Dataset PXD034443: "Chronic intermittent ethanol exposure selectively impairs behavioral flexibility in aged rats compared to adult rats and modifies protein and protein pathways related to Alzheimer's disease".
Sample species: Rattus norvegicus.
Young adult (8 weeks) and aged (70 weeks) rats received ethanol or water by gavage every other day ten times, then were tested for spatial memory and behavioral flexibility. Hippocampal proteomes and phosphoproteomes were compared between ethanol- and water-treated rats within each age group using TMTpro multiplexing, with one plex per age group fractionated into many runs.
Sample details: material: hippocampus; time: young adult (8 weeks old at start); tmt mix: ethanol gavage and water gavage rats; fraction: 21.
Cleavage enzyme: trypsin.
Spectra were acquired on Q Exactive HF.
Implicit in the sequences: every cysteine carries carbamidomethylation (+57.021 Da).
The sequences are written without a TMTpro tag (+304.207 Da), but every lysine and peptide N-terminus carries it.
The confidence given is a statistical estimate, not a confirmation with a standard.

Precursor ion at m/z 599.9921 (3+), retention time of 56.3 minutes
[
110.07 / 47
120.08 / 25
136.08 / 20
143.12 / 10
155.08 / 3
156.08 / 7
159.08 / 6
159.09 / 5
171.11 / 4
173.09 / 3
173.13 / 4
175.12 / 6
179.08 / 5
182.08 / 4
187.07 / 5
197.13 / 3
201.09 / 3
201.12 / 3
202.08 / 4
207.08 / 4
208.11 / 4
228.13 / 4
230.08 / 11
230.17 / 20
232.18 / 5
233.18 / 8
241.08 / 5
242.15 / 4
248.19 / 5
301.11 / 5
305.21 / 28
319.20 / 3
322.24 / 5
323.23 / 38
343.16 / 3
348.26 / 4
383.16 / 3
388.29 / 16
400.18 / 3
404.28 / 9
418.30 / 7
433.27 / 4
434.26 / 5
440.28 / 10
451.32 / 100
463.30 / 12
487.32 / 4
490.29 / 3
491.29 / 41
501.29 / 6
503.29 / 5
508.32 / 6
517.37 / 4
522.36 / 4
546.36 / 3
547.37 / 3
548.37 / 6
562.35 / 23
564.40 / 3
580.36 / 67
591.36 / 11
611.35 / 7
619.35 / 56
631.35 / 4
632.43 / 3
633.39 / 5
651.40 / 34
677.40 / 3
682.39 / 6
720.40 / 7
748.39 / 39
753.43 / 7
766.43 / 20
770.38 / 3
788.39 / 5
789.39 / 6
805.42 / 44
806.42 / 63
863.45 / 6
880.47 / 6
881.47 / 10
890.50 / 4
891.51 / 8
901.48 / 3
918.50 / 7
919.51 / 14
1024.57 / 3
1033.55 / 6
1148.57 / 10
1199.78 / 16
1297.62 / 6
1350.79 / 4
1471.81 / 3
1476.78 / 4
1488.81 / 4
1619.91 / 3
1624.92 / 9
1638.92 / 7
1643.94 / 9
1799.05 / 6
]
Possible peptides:
#1 WQEGLNDAEK (99%)
Mods: only the fixed ones; Molecular formula: C67[13C]14H126N16[15N]4O25; Organism: Rattus norvegicus; Measured neutral mass: 1796.954 Da
Peak assignments: 143.12: internal GL-CO, 159.08: internal EG-CO, 159.09: imm. W, 171.11: internal GL, 173.09: internal AE-CO, 187.07: internal EG, 201.09: internal AE, 202.08: internal ND-CO, 228.13: internal LN, 230.08: internal ND, 301.11: internal NDA, 305.21: cleaved tag, 343.16: internal LND, 400.18: internal GLND, 451.32: y1, 463.30: a1, 491.29: b1, 562.35: y2-H2O, 580.36: y2, 591.36: a2, 619.35: b2, 633.39: y3-H2O, 651.40: y3, 720.40: a3, 748.39: b3, 766.43: y4, 788.39: b4-NH3, 805.42: b4, 863.45: y5-NH3, 880.47: y5, 890.50: a5, 901.48: b5-NH3, 918.50: b5, 1033.55: y7-NH3